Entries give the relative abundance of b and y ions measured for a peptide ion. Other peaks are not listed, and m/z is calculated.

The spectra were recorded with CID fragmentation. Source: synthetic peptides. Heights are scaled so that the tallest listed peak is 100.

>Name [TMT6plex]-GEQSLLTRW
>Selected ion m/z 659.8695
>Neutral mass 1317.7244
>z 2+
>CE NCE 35
|| m/z || Int. % || label ||
|| 205.097 || 2.00 || y1 ||
|| 287.192 || 6.00 || b1 ||
|| 344.711 || 9.00 || y5 2+ ||
|| 361.198 || 5.00 || y2 ||
|| 388.227 || 12.00 || y6 2+ ||
|| 416.234 || 30.00 || b2 ||
|| 462.246 || 9.00 || y3 ||
|| 516.777 || 6.00 || y8 2+ ||
|| 544.293 || 34.01 || b3 ||
|| 557.825 || 100.00 || b8 2+ ||
|| 575.330 || 12.00 || y4 ||
|| 631.325 || 28.00 || b4 ||
|| 688.414 || 7.00 || y5 ||
|| 744.409 || 66.02 || b5 ||
|| 775.446 || 15.00 || y6 ||
|| 857.493 || 72.02 || b6 ||
|| 903.505 || 38.99 || y7 ||
|| 958.541 || 27.00 || b7 ||
|| 1032.547 || 5.00 || y8 ||

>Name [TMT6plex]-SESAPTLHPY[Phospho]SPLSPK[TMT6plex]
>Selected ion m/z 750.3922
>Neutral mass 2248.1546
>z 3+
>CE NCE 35
|| m/z || Int. % || label ||
|| 280.684 || 1.00 || y3 2+ ||
|| 317.202 || 1.00 || b1 ||
|| 376.276 || 13.00 || y1 ||
|| 385.752 || 1.00 || y5 2+ ||
|| 429.268 || 4.00 || y6 2+ ||
|| 446.245 || 4.00 || b2 ||
|| 473.328 || 42.99 || y2 ||
|| 526.782 || 23.00 || b8 2+ ||
|| 533.277 || 3.00 || b3 ||
|| 550.783 || 1.00 || y7 2+ ||
|| 560.361 || 22.00 || y3 ||
|| 575.309 || 1.00 || b9 2+ ||
|| 599.310 || 100.00 || y8 2+ ||
|| 604.314 || 17.00 || b4 ||
|| 667.839 || 18.99 || y9 2+ ||
|| 673.445 || 4.00 || y4 ||
|| 696.824 || 13.00 || b10 2+ ||
|| 701.367 || 4.00 || b5 ||
|| 724.381 || 14.00 || y10 2+ ||
|| 740.340 || 10.00 || b11 2+ ||
|| 770.497 || 28.00 || y5 ||
|| 774.905 || 3.00 || y11 2+ ||
|| 802.414 || 10.00 || b6 ||
|| 823.431 || 8.00 || y12 2+ ||
|| 845.408 || 11.00 || b13 2+ ||
|| 857.529 || 17.00 || y6 ||
|| 858.950 || 9.00 || y13 2+ ||
|| 888.924 || 3.00 || b14 2+ ||
|| 902.466 || 3.00 || y14 2+ ||
|| 915.498 || 41.99 || b7 ||
|| 937.450 || 3.00 || b15 2+ ||
|| 1052.557 || 58.98 || b8 ||
|| 1100.559 || 6.00 || y7 ||
|| 1197.612 || 33.01 || y8 ||

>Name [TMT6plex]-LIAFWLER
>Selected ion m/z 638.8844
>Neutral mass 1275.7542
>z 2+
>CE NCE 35
|| m/z || Int. % || label ||
|| 304.162 || 5.00 || y2 ||
|| 343.254 || 70.02 || b1 ||
|| 417.246 || 8.00 || y3 ||
|| 456.338 || 48.00 || b2 ||
|| 527.375 || 48.00 || b3 ||
|| 603.325 || 17.00 || y4 ||
|| 674.444 || 83.98 || b4 ||
|| 750.393 || 29.00 || y5 ||
|| 821.430 || 72.02 || y6 ||
|| 860.523 || 77.98 || b5 ||
|| 934.515 || 100.00 || y7 ||
|| 973.607 || 48.00 || b6 ||
|| 1102.650 || 71.00 || b7 ||

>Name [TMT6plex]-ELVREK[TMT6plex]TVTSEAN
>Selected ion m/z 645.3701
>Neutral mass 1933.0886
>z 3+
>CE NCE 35
|| m/z || Int. % || label ||
|| 359.213 || 5.77 || b1 ||
|| 364.237 || 5.77 || b4 2+ ||
|| 428.758 || 3.85 || b5 2+ ||
|| 472.297 || 13.46 || b2 ||
|| 571.365 || 17.31 || b3 ||
|| 607.387 || 100.00 || b6 2+ ||
|| 657.911 || 1.92 || b7 2+ ||
|| 707.445 || 11.54 || b8 2+ ||
|| 727.466 || 3.85 || b4 ||
|| 757.969 || 5.77 || b9 2+ ||
|| 788.449 || 11.54 || y12 2+ ||
|| 801.485 || 9.61 || b10 2+ ||
|| 866.006 || 63.47 || b11 2+ ||
|| 901.525 || 40.38 || b12 2+ ||
|| 1078.594 || 1.92 || y8 ||

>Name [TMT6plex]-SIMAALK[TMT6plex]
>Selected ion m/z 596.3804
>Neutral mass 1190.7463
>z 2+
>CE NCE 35
|| m/z || Int. % || label ||
|| 316.221 || 3.00 || y4 2+ ||
|| 317.202 || 48.00 || b1 ||
|| 376.276 || 60.01 || y1 ||
|| 430.286 || 58.01 || b2 ||
|| 489.360 || 50.00 || y2 ||
|| 560.397 || 64.01 || y3 ||
|| 561.327 || 79.98 || b3 ||
|| 631.434 || 75.98 || y4 ||
|| 632.364 || 73.00 || b4 ||
|| 703.401 || 62.99 || b5 ||
|| 762.474 || 100.00 || y5 ||
|| 816.485 || 37.99 || b6 ||
|| 875.559 || 37.99 || y6 ||

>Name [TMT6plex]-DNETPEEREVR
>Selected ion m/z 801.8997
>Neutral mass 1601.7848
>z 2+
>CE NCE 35
|| m/z || Int. % || label ||
|| 274.187 || 14.00 || y2 ||
|| 345.197 || 10.00 || b1 ||
|| 403.230 || 3.00 || y3 ||
|| 459.240 || 3.00 || b2 ||
|| 508.262 || 7.00 || y8 2+ ||
|| 559.331 || 10.00 || y4 ||
|| 588.283 || 16.00 || b3 ||
|| 629.805 || 100.00 || y10 2+ ||
|| 665.310 || 1.00 || b9 2+ ||
|| 688.374 || 14.00 || y5 ||
|| 689.330 || 11.00 || b4 ||
|| 714.844 || 7.00 || b10 2+ ||
|| 786.383 || 2.00 || b5 ||
|| 914.469 || 6.00 || y7 ||
|| 915.426 || 20.00 || b6 ||
|| 1015.517 || 11.00 || y8 ||
|| 1044.468 || 10.00 || b7 ||
|| 1200.569 || 3.00 || b8 ||
|| 1258.602 || 11.00 || y10 ||
|| 1329.612 || 20.00 || b9 ||
|| 1428.680 || 8.00 || b10 ||

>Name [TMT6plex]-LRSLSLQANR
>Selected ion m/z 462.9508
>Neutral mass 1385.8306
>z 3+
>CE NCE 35
|| m/z || Int. % || label ||
|| 175.119 || 14.00 || y1 ||
|| 250.181 || 18.01 || b2 2+ ||
|| 289.162 || 4.00 || y2 ||
|| 293.697 || 10.00 || b3 2+ ||
|| 301.174 || 3.00 || y5 2+ ||
|| 343.254 || 7.00 || b1 ||
|| 344.690 || 2.00 || y6 2+ ||
|| 350.239 || 5.00 || b4 2+ ||
|| 360.199 || 26.00 || y3 ||
|| 393.755 || 13.00 || b5 2+ ||
|| 401.233 || 1.00 || y7 2+ ||
|| 444.749 || 3.00 || y8 2+ ||
|| 450.297 || 12.00 || b6 2+ ||
|| 488.258 || 30.00 || y4 ||
|| 499.355 || 1.00 || b2 ||
|| 514.327 || 50.98 || b7 2+ ||
|| 522.799 || 3.00 || y9 2+ ||
|| 549.845 || 45.00 || b8 2+ ||
|| 601.342 || 17.00 || y5 ||
|| 606.867 || 100.00 || b9 2+ ||
|| 688.374 || 18.01 || y6 ||
|| 786.503 || 1.00 || b5 ||
|| 801.458 || 5.00 || y7 ||
|| 888.490 || 5.00 || y8 ||
|| 899.588 || 2.00 || b6 ||
|| 1027.646 || 2.00 || b7 ||

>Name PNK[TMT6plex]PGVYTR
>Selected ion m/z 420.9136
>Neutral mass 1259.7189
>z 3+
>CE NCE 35
|| m/z || Int. % || label ||
|| 175.119 || 3.00 || y1 ||
|| 212.103 || 23.00 || b2 ||
|| 276.167 || 3.00 || y2 ||
|| 285.184 || 100.00 || b3 2+ ||
|| 333.710 || 10.00 || b4 2+ ||
|| 346.690 || 79.98 || y6 2+ ||
|| 362.221 || 5.00 || b5 2+ ||
|| 439.230 || 18.99 || y3 ||
|| 493.287 || 3.00 || b7 2+ ||
|| 525.319 || 56.01 || y7 2+ ||
|| 538.298 || 12.00 || y4 ||
|| 543.811 || 2.00 || b8 2+ ||
|| 569.361 || 27.00 || b3 ||
|| 582.340 || 20.00 || y8 2+ ||
|| 595.320 || 21.00 || y5 ||
|| 692.373 || 71.00 || y6 ||

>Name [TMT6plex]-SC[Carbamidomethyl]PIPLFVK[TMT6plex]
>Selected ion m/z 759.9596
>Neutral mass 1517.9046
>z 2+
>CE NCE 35
|| m/z || Int. % || label ||
|| 317.202 || 8.00 || b1 ||
|| 376.276 || 22.00 || y1 ||
|| 475.344 || 14.00 || y2 ||
|| 477.233 || 23.00 || b2 ||
|| 574.286 || 10.00 || b3 ||
|| 601.862 || 2.00 || y8 2+ ||
|| 622.413 || 18.99 || y3 ||
|| 687.370 || 52.98 || b4 ||
|| 735.497 || 4.00 || y4 ||
|| 784.422 || 2.00 || b5 ||
|| 832.549 || 100.00 || y5 ||
|| 897.507 || 11.00 || b6 ||
|| 945.633 || 4.00 || y6 ||
|| 1042.686 || 37.99 || y7 ||
|| 1044.575 || 14.00 || b7 ||
|| 1143.643 || 12.00 || b8 ||
|| 1202.717 || 8.00 || y8 ||

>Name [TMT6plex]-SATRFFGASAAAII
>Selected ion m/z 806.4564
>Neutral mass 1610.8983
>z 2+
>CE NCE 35
|| m/z || Int. % || label ||
|| 577.811 || 3.00 || b9 2+ ||
|| 613.330 || 10.00 || b10 2+ ||
|| 648.849 || 34.01 || b11 2+ ||
|| 684.367 || 100.00 || b12 2+ ||
|| 740.909 || 56.98 || b13 2+ ||
|| 939.525 || 1.00 || b6 ||
|| 1067.583 || 1.00 || b8 ||
|| 1225.653 || 1.00 || b10 ||
|| 1296.690 || 2.00 || b11 ||
|| 1367.727 || 6.00 || b12 ||

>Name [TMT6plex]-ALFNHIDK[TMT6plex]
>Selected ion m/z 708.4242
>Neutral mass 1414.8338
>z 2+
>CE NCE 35
|| m/z || Int. % || label ||
|| 301.207 || 20.00 || b1 ||
|| 371.226 || 2.00 || y4 2+ ||
|| 376.276 || 100.00 || y1 ||
|| 414.291 || 26.00 || b2 ||
|| 491.303 || 34.01 || y2 ||
|| 501.782 || 2.00 || y6 2+ ||
|| 520.790 || 2.00 || b7 2+ ||
|| 558.324 || 8.00 || y7 2+ ||
|| 561.360 || 24.00 || b3 ||
|| 604.387 || 27.00 || y3 ||
|| 675.403 || 34.01 || b4 ||
|| 741.446 || 27.00 || y4 ||
|| 812.462 || 33.01 || b5 ||
|| 855.489 || 27.00 || y5 ||
|| 925.546 || 22.00 || b6 ||
|| 1002.557 || 24.00 || y6 ||
|| 1040.573 || 87.01 || b7 ||
|| 1115.641 || 15.00 || y7 ||

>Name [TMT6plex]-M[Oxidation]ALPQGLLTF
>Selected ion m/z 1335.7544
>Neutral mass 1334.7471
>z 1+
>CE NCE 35
|| m/z || Int. % || label ||
|| 377.206 || 2.00 || b1 ||
|| 448.243 || 10.00 || b2 ||
|| 550.324 || 1.00 || y5 ||
|| 561.327 || 68.02 || b3 ||
|| 658.380 || 1.00 || b4 ||
|| 775.435 || 100.00 || y7 ||
|| 786.438 || 18.01 || b5 ||
|| 843.460 || 12.00 || b6 ||
|| 888.519 || 12.00 || y8 ||
|| 956.544 || 58.01 || b7 ||
|| 959.556 || 3.00 || y9 ||
|| 1069.628 || 91.02 || b8 ||
|| 1170.675 || 87.99 || b9 ||